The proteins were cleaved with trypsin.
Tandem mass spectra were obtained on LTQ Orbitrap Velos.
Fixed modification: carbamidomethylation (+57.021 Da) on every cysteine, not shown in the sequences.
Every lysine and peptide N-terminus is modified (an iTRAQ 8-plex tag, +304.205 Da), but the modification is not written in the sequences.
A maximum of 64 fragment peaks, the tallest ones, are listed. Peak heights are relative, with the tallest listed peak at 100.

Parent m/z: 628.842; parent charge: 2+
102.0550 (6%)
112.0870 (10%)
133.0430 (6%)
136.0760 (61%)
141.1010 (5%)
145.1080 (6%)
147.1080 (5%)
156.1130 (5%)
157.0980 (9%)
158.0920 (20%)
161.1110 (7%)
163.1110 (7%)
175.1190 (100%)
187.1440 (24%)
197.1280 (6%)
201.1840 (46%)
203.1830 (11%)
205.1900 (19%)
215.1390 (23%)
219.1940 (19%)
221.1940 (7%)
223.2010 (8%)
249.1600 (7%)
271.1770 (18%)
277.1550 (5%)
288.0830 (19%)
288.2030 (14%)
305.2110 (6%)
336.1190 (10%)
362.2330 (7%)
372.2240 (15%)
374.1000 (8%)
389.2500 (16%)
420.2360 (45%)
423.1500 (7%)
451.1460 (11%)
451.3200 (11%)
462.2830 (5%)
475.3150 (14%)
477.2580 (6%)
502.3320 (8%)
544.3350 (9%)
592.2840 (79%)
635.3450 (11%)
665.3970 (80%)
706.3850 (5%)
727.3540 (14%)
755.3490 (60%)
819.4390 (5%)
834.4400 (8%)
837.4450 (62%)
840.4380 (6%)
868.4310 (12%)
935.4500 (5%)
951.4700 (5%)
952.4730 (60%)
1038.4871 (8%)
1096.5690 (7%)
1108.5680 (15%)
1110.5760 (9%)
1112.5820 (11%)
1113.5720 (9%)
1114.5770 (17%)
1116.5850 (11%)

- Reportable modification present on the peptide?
  No, none.

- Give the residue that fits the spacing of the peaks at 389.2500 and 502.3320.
  A difference of 113.0820 is observed; it matches leucine or isoleucine (L/I), residue mass 113.0841.

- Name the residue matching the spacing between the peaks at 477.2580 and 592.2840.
  The gap is 115.0260, which matches aspartate (D), residue mass 115.0269.

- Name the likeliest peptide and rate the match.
  DGDYITLR - 99%

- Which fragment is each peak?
    175.1190 y(1)
  288.2030 y(2)
  389.2500 y(3)
  502.3320 y(4)
  665.3970 y(5)
  837.4450 y(7)
  420.2360 b(1)
  477.2580 b(2)
  592.2840 b(3)
  755.3490 b(4)
  868.4310 b(5)
  158.0920 y(1)-NH3
  271.1770 y(2)-NH3
  372.2240 y(3)-NH3
  819.4390 y(7)-H2O
  951.4700 b(6)-H2O
  727.3540 a(4)
  840.4380 a(5)
  187.1440 internal-IT-CO
  197.1280 internal-IT-H2O
  215.1390 internal-IT
  249.1600 internal-YI-CO
  277.1550 internal-YI
  336.1190 internal-GDY
  112.0870 Imm-R-NH3
  136.0760 Imm-Y
  305.2110 whole tag

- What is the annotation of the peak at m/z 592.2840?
  The ion at m/z 592.2840 is b(3), corresponding to the first 3 residues (DGD), charge 1+.

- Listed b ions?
  b1, b2, b3, b4 and b5.